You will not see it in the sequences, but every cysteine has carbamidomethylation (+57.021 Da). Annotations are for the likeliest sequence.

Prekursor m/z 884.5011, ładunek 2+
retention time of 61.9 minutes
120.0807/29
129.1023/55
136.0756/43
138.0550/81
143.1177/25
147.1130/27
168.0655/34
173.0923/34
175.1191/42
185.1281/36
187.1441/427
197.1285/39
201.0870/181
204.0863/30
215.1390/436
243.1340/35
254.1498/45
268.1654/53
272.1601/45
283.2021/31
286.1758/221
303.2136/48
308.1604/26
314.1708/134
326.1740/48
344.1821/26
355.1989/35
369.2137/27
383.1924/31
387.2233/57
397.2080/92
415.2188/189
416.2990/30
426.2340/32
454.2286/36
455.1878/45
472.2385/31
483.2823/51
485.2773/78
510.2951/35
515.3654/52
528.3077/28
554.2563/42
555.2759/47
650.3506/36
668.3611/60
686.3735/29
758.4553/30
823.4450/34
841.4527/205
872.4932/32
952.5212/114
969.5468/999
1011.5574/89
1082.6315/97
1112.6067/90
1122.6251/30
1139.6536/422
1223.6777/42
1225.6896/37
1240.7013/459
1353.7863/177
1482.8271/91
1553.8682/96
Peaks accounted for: y1 at 147.1130; y2 at 303.2136; y3 at 416.2990; y4 at 515.3654; y6 at 758.4553; y7 at 872.4932; y8 at 969.5468; y8^2 at 485.2773; y9 at 1082.6315; y10 at 1139.6536; y11 at 1240.7013; y12 at 1353.7863; y13 at 1482.8271; y14 at 1553.8682; b2 at 215.1390; b3 at 286.1758; b4 at 415.2188; b5 at 528.3077; b7 at 686.3735; y1-18 at 129.1023; y8-17 at 952.5212; y10-17 at 1122.6251; y11-17 at 1223.6777; b2-18 at 197.1285; b3-18 at 268.1654; b4-18 at 397.2080; b5-18 at 510.2951; b7-18 at 668.3611; a2 at 187.1441; a4 at 387.2233; int. AE-28 at 173.0923; int. LA at 185.1281; int. AE at 201.0870; int. EL at 243.1340; int. LTG-18 at 254.1498; int. LTG at 272.1601; int. LAE at 314.1708; int. ELT-18 at 326.1740; int. ELT at 344.1821; int. TGLP at 369.2137; int. PNNE at 455.1878; int. PNNEV at 554.2563
Possible sequences:
#1 TLAELTGLPNNEVIRK | high, 99%
Modified residues: none | Molecular formula: C77H134N22O25 | Calculated monoisotopic mass: 1766.9890 Da | Precursor mass error: -0.8 ppm | Backbone bonds with an ion: 13 of 15 | Organism: Treponema denticola | Order not fixed by the main ion series: T1-L2, N11-E12

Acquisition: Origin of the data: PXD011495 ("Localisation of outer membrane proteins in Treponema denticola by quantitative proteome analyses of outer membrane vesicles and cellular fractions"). The sample was prepared from Treponema denticola ATCC 35405. The sample: strain: ATCC 35405. Protein digestion was performed with trypsin. Data acquired on Q Exactive.